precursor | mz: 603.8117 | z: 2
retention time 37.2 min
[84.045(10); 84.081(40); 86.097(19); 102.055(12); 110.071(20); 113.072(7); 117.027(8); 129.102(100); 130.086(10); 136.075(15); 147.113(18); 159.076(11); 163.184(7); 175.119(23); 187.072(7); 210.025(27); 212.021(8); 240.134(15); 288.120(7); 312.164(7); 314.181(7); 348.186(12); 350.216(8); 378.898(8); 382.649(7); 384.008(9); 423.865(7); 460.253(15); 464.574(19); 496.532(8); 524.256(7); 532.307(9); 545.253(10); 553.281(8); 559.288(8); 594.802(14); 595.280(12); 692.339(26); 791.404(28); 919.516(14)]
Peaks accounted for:
| m/z | ion |
|---|---|
| 147.113 | y1 |
| 348.186 | y4 |
| 532.307 | y6 |
| 692.339 | y7 |
| 791.404 | y8 |
| 460.253 | y9^2+ |
| 553.281 | y11^2+ |
| 159.076 | b2 |
| 288.120 | b3 |
| 129.102 | y1-H2O |
| 130.086 | y1-NH3 |
| 594.802 | parent-H2O^2+ |
| 84.045 | immonium E-H2O |
| 84.081 | immonium K-NH3 |
| 86.097 | immonium L/I |
| 102.055 | immonium E |
Peptide matches:
1) TGEKVC(+57.02)ALGGSK [99%]
Precursor error: +1.2 ppm
Backbone bonds with an ion: 8 of 11
Protein match: WD repeat-containing protein 1 (WDR1, O75083)
Organism: Homo sapiens

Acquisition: Species in the dataset: Homo sapiens and Mus musculus. Enzymatic digestion was performed using trypsin. Note that the instrument was Q Exactive.